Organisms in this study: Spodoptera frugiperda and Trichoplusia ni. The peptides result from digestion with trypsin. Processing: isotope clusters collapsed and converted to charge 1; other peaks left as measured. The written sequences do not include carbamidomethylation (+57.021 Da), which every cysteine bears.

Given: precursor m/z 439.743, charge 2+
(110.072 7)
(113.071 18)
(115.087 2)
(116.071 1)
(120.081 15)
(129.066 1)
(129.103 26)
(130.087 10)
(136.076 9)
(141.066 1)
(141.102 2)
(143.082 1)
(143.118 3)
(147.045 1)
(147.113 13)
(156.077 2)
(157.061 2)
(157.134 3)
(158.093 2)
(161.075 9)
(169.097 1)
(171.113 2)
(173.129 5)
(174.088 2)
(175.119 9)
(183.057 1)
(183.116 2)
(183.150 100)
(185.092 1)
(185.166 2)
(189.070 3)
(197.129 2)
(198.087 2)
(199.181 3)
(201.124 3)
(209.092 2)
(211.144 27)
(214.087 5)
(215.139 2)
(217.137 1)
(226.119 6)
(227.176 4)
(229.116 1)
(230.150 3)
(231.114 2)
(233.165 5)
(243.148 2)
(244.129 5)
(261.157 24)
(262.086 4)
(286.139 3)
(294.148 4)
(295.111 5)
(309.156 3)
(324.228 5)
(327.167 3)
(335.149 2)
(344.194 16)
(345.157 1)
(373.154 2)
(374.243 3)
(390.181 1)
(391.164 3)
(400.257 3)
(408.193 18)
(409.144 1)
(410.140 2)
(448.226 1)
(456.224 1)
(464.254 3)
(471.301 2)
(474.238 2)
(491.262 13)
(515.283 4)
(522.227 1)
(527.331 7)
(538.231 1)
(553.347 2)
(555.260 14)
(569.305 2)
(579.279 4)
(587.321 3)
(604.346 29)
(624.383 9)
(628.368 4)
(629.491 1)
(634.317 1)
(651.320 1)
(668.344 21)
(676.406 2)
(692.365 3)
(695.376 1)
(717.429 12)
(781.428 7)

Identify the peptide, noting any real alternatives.
PILFM[Oxidation]NK
Match confidence: secure
Other possibilities: nothing close

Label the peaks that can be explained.
  120.081 imm(F)
  129.103 y1-H2O
  130.087 y1-NH3
  147.113 y1
  183.150 a2
  199.181 internal IL-CO
  211.144 b2
  227.176 internal IL
  244.129 y2-NH3
  261.157 y2
  262.086 internal M[Oxidation]N
  295.111 internal FM[Oxidation]
  324.228 b3
  344.194 y3-CH4SO
  374.243 internal ILF
  390.181 y3-H2O
  391.164 y3-NH3
  408.193 y3
  471.301 b4
  491.262 y4-CH4SO
  538.231 y4-NH3
  555.260 y4
  604.346 y5-CH4SO
  651.320 y5-NH3
  668.344 y5
  717.429 y6-CH4SO
  781.428 y6

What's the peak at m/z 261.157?
Peak at m/z 261.157, assigned y2: the last 2 residues (NK), charge 1+.

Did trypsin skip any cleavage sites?
No missed cleavages.